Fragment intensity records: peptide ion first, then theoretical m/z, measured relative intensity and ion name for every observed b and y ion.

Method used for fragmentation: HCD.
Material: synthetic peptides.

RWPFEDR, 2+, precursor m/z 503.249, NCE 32
175.1190 100 y1
290.1459 75 y2
332.1585 4 y5²⁺
343.1877 21 b2
419.1885 3 y3
425.1981 2 y6²⁺
566.2569 4 y4
587.3089 17 b4
663.3097 62 y5
716.3515 57 b5
831.3784 66 b6
849.3890 54 y6

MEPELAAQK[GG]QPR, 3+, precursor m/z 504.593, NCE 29
175.1190 9 y1
261.0904 39 b2
272.1717 35 y2
385.7170 5 y5²⁺
400.2303 25 y3
421.2356 7 y6²⁺
456.7541 5 y7²⁺
513.2961 13 y8²⁺
577.8174 5 y9²⁺
626.3439 100 y10²⁺
642.3682 33 y4
671.3069 5 b6
770.4268 24 y5
841.4639 37 y6
912.5010 39 y7
1025.5851 26 y8
1154.6277 7 y9

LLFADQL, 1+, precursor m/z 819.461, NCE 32
227.1754 100 b2
260.1605 21 y2
374.2438 53 b3
375.1874 16 y3
445.2809 13 b4
446.2245 6 y4
560.3079 16 b5
593.2930 11 y5
688.3665 7 b6

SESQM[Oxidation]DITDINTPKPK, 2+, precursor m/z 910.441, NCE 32
147.1128 2 y1
217.0819 32 b2
244.1656 44 y2
304.1139 8 b3
372.2605 5 y3
432.1725 7 b4
469.3133 41 y4
570.3610 16 y5
579.2079 6 b5
684.4039 23 y6
694.2349 10 b6
797.4880 28 y7
802.4034 18 y14²⁺
807.3189 4 b7
912.5149 29 y8
1013.5626 100 y9
1126.6466 30 y10
1241.6736 55 y11
1388.7090 27 y12

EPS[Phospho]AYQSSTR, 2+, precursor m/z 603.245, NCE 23
175.1190 8 y1
227.1026 2 b2
276.1666 14 y2
363.1987 31 y3
394.1010 1 b3
450.2307 100 y4
490.1977 3 y8²⁺
538.7241 4 y9²⁺
578.2892 96 y5
628.2014 2 b5
741.3526 51 y6
756.2600 1 b6
812.3897 6 y7
979.3881 6 y8

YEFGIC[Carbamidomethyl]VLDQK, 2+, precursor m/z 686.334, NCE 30
147.1128 6 y1
275.1714 26 y2
293.1132 100 b2
381.6944 3 y6²⁺
390.1983 31 y3
438.2364 4 y7²⁺
440.1816 7 b3
497.2031 9 b4
503.2824 29 y4
540.2813 19 y9²⁺
602.3508 20 y5
610.2871 3 b5
762.3815 69 y6
875.4655 17 y7
932.4870 69 y8
1079.5554 91 y9
1208.5980 8 y10

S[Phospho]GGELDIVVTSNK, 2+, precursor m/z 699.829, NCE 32
147.1128 20 y1
225.0271 18 b2
261.1557 23 y2
282.0486 18 b3
348.1878 43 y3
411.0912 21 b4
449.2354 99 y4
548.3038 77 y5
639.2021 7 b6
647.3723 87 y6
760.4564 40 y7
875.4833 100 y8
988.5673 79 y9
1117.6100 49 y10